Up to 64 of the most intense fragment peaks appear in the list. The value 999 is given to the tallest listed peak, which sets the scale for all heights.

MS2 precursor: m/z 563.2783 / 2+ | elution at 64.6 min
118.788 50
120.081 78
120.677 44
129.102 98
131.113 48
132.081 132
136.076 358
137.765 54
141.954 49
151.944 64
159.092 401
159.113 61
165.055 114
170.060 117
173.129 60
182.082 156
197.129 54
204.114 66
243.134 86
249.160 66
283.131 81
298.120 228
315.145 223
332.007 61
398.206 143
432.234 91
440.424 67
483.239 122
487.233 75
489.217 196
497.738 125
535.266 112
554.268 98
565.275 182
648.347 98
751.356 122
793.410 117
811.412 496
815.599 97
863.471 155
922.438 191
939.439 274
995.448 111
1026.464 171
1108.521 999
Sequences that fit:
#1 WQYLHHEL: 99%
Modified residues: none
Elemental formula: C54H72N14O13
Calculated monoisotopic mass: 1124.5403 Da
Intensity explained: 42%
Bonds covered: 5 of 7
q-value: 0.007
Taxon: Homo sapiens
Residues the ladder does not order: W1-Q2, H6-E7
Peak identities:
- y3, 398.206
- y4, 535.266
- y5, 648.347
- y6, 811.412
- b2, 315.145
- b7++, 497.738
- y2-H2O, 243.134
- y6-H2O, 793.410
- y7-NH3, 922.438
- b2-NH3, 298.120
- b7-NH3++, 489.217
- precursor-H2O++, 554.268
- imm(Y), 136.076
- imm(W), 159.092

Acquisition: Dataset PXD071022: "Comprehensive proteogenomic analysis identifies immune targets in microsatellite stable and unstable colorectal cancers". Species sampled: Homo sapiens. Recorded for this sample: material: primary tumor tissue (colon); clinical group: colorectal adenocarcinoma; extract: HLA class I peptides (W6/32 immunoprecipitation). No protease was added before measurement. For these measurements the instrument was Orbitrap Ascend.